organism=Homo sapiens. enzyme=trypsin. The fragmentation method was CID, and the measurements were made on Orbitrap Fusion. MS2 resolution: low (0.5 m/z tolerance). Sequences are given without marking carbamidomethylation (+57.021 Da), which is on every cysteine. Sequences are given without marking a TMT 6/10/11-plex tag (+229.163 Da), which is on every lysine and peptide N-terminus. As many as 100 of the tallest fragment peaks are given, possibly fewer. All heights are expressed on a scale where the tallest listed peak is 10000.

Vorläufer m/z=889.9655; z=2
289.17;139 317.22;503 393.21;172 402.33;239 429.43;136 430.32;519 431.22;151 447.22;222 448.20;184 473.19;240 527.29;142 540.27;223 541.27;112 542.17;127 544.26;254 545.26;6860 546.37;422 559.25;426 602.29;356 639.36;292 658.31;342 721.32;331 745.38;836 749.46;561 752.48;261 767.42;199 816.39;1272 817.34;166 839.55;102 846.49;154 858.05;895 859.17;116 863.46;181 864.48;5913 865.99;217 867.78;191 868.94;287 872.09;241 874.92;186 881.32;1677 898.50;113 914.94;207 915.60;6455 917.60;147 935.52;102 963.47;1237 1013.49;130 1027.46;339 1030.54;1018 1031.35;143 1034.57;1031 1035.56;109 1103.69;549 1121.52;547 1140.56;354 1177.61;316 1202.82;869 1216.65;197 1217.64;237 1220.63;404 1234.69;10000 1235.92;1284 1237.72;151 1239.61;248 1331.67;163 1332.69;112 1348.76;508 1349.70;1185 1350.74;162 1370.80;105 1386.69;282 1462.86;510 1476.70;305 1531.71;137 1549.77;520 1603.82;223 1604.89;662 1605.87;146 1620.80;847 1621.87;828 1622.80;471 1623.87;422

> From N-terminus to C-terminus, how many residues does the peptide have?
Its length is 14 residues.

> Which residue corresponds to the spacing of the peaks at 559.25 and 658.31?
The distance between the peaks is 99.06, which fits the residue mass of valine (V), 99.07.

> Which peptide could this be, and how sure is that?
SLDGFDVASVQQQR
Assignment confidence: 0.99

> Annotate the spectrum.
317.22 b1, 402.33 a2, 430.32 b2, 545.26 b3, 546.37 b3 M+1, 559.25 y4, 602.29 b4, 658.31 y5, 745.38 y6, 749.46 b5, 816.39 y7, 817.34 y7 M+1, 864.48 b6, 881.32 p-H2O²⁺, 915.60 y8, 963.47 b7, 1030.54 y9, 1031.35 y9 M+1, 1034.57 b8, 1035.56 b8 M+1, 1103.69 b9-H2O, 1121.52 b9, 1177.61 y10, 1217.64 y11-NH3, 1220.63 b10, 1234.69 y11, 1348.76 b11, 1349.70 y12, 1350.74 y12 M+1, 1462.86 y13, 1476.70 b12, 1604.89 b13, 1605.87 b13 M+1

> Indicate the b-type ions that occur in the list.
b1, b2, b3, b4, b5, b6, b7, b8, b9, b10, b11, b12 and b13.

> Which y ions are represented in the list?
y4, y5, y6, y7, y8, y9, y10, y11, y12 and y13.

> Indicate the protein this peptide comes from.
Perilipin-3 (PLIN3, O60664), residues 217 to 230.